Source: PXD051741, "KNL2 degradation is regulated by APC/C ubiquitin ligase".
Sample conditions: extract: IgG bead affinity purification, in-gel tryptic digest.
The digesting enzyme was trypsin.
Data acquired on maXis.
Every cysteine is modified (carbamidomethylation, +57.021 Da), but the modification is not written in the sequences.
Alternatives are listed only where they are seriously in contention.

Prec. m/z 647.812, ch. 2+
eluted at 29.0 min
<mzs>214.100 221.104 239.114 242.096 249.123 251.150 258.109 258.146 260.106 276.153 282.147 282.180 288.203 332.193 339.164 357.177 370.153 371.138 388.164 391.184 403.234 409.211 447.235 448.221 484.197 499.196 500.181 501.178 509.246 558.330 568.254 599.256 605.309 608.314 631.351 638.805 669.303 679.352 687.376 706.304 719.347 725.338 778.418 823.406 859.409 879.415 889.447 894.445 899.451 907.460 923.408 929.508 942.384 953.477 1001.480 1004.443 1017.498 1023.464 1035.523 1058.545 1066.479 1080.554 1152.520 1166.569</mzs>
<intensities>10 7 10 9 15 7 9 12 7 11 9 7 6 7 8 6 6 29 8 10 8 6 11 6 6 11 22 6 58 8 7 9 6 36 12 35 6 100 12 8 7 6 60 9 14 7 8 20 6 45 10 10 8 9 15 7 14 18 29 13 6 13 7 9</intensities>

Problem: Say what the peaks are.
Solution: {"b_2-H2O": 242.096, "int QE": 258.109, "b_2": 260.106, "int QEV-H2O": 339.164, "int QEV": 357.177, "b_3-H2O": 370.153, "b_3-NH3": 371.138, "b_3": 388.164, "b_4-H2O": 499.196, "b_4-NH3": 500.181, "y_4": 509.246, "y_5": 608.314, "precursor-H2O++": 638.805, "b_6-H2O": 669.303, "y_6": 679.352, "y_7": 778.418, "y_8-H2O": 889.447, "y_8": 907.460, "y_9": 1035.523, "y_10": 1166.569}

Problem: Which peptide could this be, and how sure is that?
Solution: QMQEVAVGNYR (prob. 0.99)

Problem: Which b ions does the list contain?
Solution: b2 and b3.

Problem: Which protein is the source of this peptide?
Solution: Conserved oligomeric Golgi complex subunit 8 (COG8, Q84K25), residues 57 to 67 (other genes whose proteins hold it: 1).